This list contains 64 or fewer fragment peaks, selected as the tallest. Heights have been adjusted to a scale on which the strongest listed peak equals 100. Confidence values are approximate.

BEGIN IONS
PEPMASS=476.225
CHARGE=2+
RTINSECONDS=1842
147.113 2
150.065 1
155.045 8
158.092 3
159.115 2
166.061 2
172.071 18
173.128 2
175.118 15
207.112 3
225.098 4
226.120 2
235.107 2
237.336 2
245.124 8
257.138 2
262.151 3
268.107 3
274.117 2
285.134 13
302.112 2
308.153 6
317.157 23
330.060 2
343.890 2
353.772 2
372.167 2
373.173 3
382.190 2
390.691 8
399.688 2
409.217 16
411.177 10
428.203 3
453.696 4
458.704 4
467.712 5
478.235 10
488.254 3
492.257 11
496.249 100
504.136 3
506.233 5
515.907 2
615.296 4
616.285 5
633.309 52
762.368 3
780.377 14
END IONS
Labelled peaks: 175.118 (y1 +R), 262.151 (y2 +S), 409.217 (y3 +F), 496.249 (y4 +S), 633.309 (y5 +H), 317.157 (y5^2+), 780.377 (y6 +F), 390.691 (y6^2+), 172.071 (b2 +GN), 158.092 (y1-NH3), 245.124 (y2-NH3), 478.235 (y4-H2O), 615.296 (y5-H2O), 616.285 (y5-NH3), 308.153 (y5-H2O^2+), 762.368 (y6-H2O), 155.045 (b2-NH3), 302.112 (b3-NH3), 467.712 (prec-NH3^2+), 207.112 (internal-SF-CO), 225.098 (internal-HS), 235.107 (internal-SF), 257.138 (internal-FH-CO), 285.134 (internal-FH), 372.167 (internal-FHS)
Possible sequences:
- GNFHSFSR | 99%
Molecular formula: C42H58N14O12
Bonds covered: 6 of 7
Protein match: Alpha,alpha-trehalose-phosphate synthase [UDP-forming] 5 (TPS5, O23617)
Protein positions: 15-22
Specificity: one end was not made by the enzyme
Residues whose order the peaks leave open: G1-N2

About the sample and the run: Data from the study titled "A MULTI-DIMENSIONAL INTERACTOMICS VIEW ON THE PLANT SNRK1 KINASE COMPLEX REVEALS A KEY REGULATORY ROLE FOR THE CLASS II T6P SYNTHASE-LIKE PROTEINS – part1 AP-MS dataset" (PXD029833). The specimen is from Arabidopsis thaliana. Proteins were cut into peptides with trypsin.